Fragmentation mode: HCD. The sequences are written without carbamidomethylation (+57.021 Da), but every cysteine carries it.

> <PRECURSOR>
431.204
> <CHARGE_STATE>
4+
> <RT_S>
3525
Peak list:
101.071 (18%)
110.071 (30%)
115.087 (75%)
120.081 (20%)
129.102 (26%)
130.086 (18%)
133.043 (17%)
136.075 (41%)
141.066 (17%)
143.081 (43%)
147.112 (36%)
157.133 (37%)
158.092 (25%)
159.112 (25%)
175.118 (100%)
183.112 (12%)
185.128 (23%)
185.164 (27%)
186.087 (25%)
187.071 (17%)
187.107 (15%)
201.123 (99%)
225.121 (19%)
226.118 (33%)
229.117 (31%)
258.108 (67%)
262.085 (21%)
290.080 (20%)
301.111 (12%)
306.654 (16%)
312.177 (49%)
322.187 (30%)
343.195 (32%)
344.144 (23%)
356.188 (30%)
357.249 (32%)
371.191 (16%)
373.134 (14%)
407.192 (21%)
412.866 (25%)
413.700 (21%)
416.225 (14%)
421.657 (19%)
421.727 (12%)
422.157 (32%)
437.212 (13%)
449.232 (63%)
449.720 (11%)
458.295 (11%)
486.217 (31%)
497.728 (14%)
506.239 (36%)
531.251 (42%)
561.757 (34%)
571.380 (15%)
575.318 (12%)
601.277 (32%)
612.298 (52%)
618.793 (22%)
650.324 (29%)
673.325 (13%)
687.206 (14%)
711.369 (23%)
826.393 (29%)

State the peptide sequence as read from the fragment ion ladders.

The precursor ion at m/z 431.204 carries charge 4+, so its neutral mass is 1720.787 Da.

The y-ion series, read from the C-terminus, with a start of 19.018 (water plus a proton):
y1 175.118: +156.100 = R
y2 312.177: +137.059 = H
y3 449.232: +137.055 = H
y4 612.298: +163.066 = Y
y5 711.369: +99.071 = V
y6 826.393: +115.024 = D
The last y ion falls 895.40 short of MH+, which corresponds to residues left unassigned

Starting from a proton (1.007), the b series reads from the N-terminus:
b2 143.081: +142.074 = a mass that would fit A + A
b3 258.108: +115.027 = D
b4 371.191: +113.083 = L/I
b5 486.217: +115.026 = D

From b 486.217, y 826.393 and the neutral mass: 410.19 = residues left unassigned

Reading, N- to C-terminus: <gap 142.074>DLD<gap 410.19>DVYHHR (unresolved stretches are given as masses). Read L as L or I.

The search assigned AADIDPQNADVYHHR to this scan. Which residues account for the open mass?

Gap 142.074 -> AA (142.074)
Gap 410.19 -> PQNA (410.191)
Its calculated mass is 1720.792 Da, and the precursor gives 1720.787.

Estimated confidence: 0.99
Labelled peaks:
y1	175.12
y2	312.18
y3	449.23
y3++	225.12
y4	612.30
y4++	306.65
y5	711.37
y5++	356.19
y6	826.39
y6++	413.70
y8++	506.24
y10++	618.79
y10+++	412.87
b2	143.08
b3	258.11
b4	371.19
b5	486.22
y1-NH3	158.09
y8-NH3++	497.73
y9-NH3++	561.76
a2	115.09
a4	343.20
internal-NA	186.09
internal-AD	187.07
internal-DI-CO	201.12
internal-PQ	226.12
internal-DI	229.12
internal-NAD	301.11
internal-DID	344.14
immonium Q	101.07
immonium H	110.07
immonium Y	136.08